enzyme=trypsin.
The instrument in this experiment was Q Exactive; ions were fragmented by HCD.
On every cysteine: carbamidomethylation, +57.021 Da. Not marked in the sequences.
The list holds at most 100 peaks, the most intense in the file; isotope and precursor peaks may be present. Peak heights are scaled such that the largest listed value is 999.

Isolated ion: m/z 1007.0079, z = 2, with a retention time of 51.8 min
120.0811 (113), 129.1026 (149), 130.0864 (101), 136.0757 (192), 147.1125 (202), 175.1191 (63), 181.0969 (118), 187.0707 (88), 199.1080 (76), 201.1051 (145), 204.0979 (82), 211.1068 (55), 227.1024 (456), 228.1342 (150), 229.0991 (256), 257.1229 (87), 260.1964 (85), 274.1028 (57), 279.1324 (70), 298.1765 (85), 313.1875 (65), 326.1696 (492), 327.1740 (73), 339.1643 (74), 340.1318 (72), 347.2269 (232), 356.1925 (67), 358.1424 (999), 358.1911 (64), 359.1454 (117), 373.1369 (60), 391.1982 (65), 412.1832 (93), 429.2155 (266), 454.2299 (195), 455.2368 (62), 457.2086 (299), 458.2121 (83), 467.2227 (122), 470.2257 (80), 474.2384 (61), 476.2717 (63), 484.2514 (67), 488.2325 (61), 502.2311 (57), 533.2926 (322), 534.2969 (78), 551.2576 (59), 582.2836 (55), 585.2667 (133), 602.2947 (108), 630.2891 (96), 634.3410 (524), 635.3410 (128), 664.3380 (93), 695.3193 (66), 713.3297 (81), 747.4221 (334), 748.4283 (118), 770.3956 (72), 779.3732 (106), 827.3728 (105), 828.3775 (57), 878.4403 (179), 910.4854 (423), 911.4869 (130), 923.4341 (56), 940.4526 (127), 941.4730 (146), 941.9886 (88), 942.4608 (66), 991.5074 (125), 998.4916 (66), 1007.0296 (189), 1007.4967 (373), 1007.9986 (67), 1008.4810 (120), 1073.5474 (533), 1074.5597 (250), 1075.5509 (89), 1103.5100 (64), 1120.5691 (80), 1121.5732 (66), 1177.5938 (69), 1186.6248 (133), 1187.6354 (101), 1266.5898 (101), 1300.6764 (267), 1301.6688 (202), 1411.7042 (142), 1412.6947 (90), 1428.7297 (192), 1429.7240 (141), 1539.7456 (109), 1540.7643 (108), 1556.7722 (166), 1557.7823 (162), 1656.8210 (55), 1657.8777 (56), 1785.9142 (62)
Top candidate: MPEVQQNIYYITGESLK, 99%
Mods: none | Molecular formula: C90H141N21O29S | Precursor mass error: +4.4 ppm | Order not shown by the fragments: none
Fragment matches: 147.1125: y1, 260.1964: y2, 347.2269: y3, 476.2717: y4, 533.2926: y5, 634.3410: y6, 747.4221: y7, 910.4854: y8, 1073.5474: y9, 1186.6248: y10, 1300.6764: y11, 1428.7297: y12, 1556.7722: y13, 941.4730: y16^2+, 229.0991: b2, 358.1424: b3, 457.2086: b4, 585.2667: b5, 713.3297: b6, 827.3728: b7, 940.4526: b8, 1103.5100: b9, 1266.5898: b10, 129.1026: y1-H2O, 130.0864: y1-NH3, 1411.7042: y12-NH3, 1539.7456: y13-NH3, 770.3956: y13-NH3^2+, 340.1318: b3-H2O, 695.3193: b6-H2O, 923.4341: b8-NH3, 201.1051: a2, 429.2155: a4, 998.4916: precursor-NH3^2+, 187.0707: int GE, 199.1080: int PE-CO, 227.1024: int PE, 228.1342: int VQ, 257.1229: int QQ, 274.1028: int GES, 326.1696: int PEV, 356.1925: int VQQ, 391.1982: int NIY, 454.2299: int PEVQ, 484.2514: int QQNI, 582.2836: int PEVQQ, 136.0757: immonium Y, 327.1740: int PEV M+1, 359.1454: b3 M+1, 455.2368: int PEVQ M+1, 458.2121: b4 M+1, 534.2969: y5 M+1, 635.3410: y6 M+1, 748.4283: y7 M+1, 828.3775: b7 M+1, 911.4869: y8 M+1, 1074.5597: y9 M+1, 1187.6354: y10 M+1, 1301.6688: y11 M+1, 1429.7240: y12 M+1, 1557.7823: y13 M+1